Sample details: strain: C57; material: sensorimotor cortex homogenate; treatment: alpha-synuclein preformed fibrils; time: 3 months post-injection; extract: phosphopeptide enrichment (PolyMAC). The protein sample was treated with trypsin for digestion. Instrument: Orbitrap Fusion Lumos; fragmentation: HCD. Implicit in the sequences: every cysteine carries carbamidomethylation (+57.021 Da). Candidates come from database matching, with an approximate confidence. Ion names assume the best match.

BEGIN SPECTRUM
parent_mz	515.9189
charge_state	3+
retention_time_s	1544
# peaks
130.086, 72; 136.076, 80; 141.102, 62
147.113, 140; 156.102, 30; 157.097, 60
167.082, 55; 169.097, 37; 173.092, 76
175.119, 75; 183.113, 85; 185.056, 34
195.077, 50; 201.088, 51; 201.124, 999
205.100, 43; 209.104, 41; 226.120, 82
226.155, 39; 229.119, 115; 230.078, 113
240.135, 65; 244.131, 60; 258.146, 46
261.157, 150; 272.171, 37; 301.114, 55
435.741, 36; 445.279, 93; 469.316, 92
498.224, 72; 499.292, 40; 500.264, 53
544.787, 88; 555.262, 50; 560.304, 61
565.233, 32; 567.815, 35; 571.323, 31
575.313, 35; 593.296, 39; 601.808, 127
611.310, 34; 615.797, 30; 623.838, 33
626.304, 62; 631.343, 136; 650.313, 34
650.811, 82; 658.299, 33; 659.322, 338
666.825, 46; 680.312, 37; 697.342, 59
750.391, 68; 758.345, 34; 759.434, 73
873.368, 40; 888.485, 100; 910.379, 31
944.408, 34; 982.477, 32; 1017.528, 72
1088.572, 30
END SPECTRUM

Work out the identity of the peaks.
147.113,y1+ +K
261.157,y2+ +N
445.279,y4+ +AL
560.304,y5+ +D
631.343,y6+ +A
759.434,y7+ +K
888.485,y8+ +E
1017.528,y9+ +E
1088.572,y10+ +A
544.787,y10++
601.808,y11++ +N
659.322,y12++ +D
229.119,b2+ +DL
130.086,y1-NH3+
244.131,y2-NH3+
435.741,y8-H2O++
500.264,y9-H2O++
593.296,y11-NH3++
650.313,y12-H2O++
650.811,y12-NH3++
201.124,a2+
173.092,int(AE-CO)
201.088,int(AE)
230.078,int(DN)
240.135,int(EK-H2O)
258.146,int(EK)
301.114,int(DNA)

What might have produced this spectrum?
DLDNAEEKADALNK [0.99]
Probable co-eluting peptide: HALLEADVAAHQDR/3 at m/z 515.93, with y1+ 175.119, b2+ 209.104, y4+ 555.262, y5+ 626.304, y6+ 697.342, y9+ 982.477